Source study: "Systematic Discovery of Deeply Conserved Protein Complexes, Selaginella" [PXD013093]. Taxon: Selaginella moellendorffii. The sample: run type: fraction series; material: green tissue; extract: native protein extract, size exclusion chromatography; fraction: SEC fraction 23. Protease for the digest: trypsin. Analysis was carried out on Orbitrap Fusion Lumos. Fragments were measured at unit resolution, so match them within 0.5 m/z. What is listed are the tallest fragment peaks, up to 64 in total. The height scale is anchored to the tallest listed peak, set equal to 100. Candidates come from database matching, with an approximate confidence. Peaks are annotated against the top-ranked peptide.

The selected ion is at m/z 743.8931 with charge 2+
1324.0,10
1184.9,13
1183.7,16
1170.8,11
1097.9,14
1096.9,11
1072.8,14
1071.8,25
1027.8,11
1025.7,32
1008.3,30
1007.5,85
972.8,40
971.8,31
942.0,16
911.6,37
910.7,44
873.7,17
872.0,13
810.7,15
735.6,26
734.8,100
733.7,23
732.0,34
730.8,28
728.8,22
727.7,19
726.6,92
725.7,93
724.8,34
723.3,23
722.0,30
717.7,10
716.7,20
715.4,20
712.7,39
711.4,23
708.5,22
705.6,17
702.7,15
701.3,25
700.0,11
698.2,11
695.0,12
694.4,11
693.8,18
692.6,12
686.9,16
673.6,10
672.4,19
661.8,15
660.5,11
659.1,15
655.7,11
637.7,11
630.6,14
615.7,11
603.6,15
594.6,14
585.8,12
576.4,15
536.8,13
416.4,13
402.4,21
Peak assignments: y4 (416.4) | y6 (630.6) | y11^2 (594.6) | y12^2 (659.1) | y13^2 (694.4) | precursor-H2O^2 (734.8)
Call: VAEADKQDVDVAVK, probability 98%
Mods: none; Molecular formula: C63H107N17O24; Calculated monoisotopic mass: 1485.7675 Da; Matched intensity: 11%; Order not fixed by the main ion series: A4-D8, V9-D10, V11-K14